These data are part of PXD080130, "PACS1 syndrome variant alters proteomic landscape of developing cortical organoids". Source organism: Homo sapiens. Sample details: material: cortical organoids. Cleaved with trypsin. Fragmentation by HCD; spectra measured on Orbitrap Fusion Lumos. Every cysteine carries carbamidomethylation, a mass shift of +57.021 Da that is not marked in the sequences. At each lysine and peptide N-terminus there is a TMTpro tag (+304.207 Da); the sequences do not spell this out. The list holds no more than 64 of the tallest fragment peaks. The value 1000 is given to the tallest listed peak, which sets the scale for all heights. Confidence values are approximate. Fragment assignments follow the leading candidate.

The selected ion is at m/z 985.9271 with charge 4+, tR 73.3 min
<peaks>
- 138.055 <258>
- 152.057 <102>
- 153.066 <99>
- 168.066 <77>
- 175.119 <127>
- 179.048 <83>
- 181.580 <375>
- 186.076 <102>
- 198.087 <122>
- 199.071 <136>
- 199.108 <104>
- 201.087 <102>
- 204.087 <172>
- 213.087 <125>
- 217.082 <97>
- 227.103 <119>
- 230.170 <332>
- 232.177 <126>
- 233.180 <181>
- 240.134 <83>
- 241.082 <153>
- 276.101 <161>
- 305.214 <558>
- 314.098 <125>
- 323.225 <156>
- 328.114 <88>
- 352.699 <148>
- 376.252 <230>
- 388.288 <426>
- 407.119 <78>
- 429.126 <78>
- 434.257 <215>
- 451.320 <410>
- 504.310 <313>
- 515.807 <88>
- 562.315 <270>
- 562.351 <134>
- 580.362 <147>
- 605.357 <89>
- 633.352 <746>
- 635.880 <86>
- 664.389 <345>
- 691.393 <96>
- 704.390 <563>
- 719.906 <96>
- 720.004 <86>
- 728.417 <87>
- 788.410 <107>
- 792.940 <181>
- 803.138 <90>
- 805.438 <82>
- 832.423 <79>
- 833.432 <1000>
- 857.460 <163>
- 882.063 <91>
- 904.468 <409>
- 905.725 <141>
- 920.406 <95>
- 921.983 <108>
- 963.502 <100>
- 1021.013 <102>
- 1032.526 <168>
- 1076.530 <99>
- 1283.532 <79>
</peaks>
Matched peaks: 201.087 int(EA); 305.214 whole tag; 376.252 b1; 451.320 y1; 504.310 b2; 562.351 y2-H2O; 580.362 y2; 605.357 a3; 633.352 b3; 635.880 y5^2; 664.389 y6^2; 691.393 int(EEK); 704.390 b4; 719.906 y7-NH3^2; 728.417 y7^2; 792.940 y8^2; 805.438 a5; 833.432 b5; 857.460 y9^2; 904.468 b6; 921.983 y10^2; 963.502 y11-H3PO4^2; 1021.013 y12-H3PO4^2; 1032.526 b7
Rank 1: AQEAEAQS[Phospho]EDDDEDT[Phospho]EEEQGEEKEK - 0.99
Mods: phosphorylation on S8 and phosphorylation on T15
Elemental formula: C135[13C]21H247N33[15N]6O74P2
Theoretical neutral mass: 3939.6765 Da
Mass error: +0.7 ppm
Bonds covered: 15 of 24
Source protein: Nucleolar MIF4G domain-containing protein 1 (NOM1, Q5C9Z4)
Location: 273-297
Order not shown by the fragments: S8-T15, E21-K23